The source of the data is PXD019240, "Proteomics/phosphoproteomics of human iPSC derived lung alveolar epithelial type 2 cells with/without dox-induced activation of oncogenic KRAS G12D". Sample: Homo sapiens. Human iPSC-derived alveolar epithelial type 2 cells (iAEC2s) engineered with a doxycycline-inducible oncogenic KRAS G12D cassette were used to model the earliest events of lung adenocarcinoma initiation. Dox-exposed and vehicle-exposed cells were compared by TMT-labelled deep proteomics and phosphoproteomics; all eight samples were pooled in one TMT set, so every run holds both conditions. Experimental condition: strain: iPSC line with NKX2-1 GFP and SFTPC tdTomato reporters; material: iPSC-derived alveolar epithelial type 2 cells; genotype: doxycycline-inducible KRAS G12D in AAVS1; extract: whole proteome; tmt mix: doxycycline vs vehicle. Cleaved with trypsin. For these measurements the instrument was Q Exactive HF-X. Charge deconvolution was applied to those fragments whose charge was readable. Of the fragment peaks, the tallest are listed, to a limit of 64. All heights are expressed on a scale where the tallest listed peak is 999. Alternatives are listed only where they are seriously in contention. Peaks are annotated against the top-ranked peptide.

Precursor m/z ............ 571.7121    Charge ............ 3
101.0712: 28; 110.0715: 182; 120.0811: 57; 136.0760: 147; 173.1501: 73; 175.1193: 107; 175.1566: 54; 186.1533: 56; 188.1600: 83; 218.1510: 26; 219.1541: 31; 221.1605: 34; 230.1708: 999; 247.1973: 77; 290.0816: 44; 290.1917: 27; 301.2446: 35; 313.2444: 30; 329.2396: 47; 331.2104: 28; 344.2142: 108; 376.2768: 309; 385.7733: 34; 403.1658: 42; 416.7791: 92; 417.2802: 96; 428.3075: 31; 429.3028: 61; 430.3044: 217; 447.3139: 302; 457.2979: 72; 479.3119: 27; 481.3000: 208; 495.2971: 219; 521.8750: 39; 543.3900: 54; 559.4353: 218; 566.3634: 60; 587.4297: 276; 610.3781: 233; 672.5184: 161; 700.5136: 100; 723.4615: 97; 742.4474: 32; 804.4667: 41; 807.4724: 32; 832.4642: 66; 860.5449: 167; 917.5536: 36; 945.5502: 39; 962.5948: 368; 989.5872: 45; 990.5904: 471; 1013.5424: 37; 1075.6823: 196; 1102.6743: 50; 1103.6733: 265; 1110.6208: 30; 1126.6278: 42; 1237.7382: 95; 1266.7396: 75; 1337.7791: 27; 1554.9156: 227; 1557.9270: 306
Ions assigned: {"376.2768": "y1 +K[+229.1629]", "1075.6823": "y5", "329.2396": "b1 +[+229.1629]-V", "428.3075": "b2 +V", "301.2446": "a1", "230.1708": "intact tag"}
Candidates, best first: {"[+229.1629]-VVPLK[+229.1629]ENVK[+229.1629]": "90%"}
Matched intensity: 21% | Backbone bonds with an ion: 4 of 8 | Measured neutral mass: 1712.114 Da